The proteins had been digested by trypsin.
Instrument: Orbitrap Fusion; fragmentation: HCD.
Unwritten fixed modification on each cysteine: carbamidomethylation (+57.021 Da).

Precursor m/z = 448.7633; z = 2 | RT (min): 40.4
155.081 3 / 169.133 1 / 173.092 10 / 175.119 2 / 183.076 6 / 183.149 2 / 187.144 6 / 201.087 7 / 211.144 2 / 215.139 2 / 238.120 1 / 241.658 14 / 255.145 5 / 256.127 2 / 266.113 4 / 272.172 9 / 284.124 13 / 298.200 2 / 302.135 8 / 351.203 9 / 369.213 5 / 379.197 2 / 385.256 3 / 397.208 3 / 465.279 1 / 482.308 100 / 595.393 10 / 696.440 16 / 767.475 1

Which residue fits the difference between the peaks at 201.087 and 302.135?
The step is 101.048; threonine (T) has residue mass 101.048 and matches it.

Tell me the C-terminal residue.
Arginine, i.e. R.

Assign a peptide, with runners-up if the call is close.
EATLPLPR (confidence 99%)

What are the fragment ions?
- a2, 173.092
- y1, 175.119
- b2-H2O, 183.076
- internal LP-CO, 183.149
- internal TL-CO, 187.144
- b2, 201.087
- internal LP, 211.144
- internal TL, 215.139
- y4++, 241.658
- y2-NH3, 255.145
- y2, 272.172
- b3-H2O, 284.124
- y5++, 298.200
- b3, 302.135
- y3, 385.256
- b4-H2O, 397.208
- y4-NH3, 465.279
- y4, 482.308
- y5, 595.393
- y6, 696.440
- y7, 767.475

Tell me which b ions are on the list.
b2 and b3.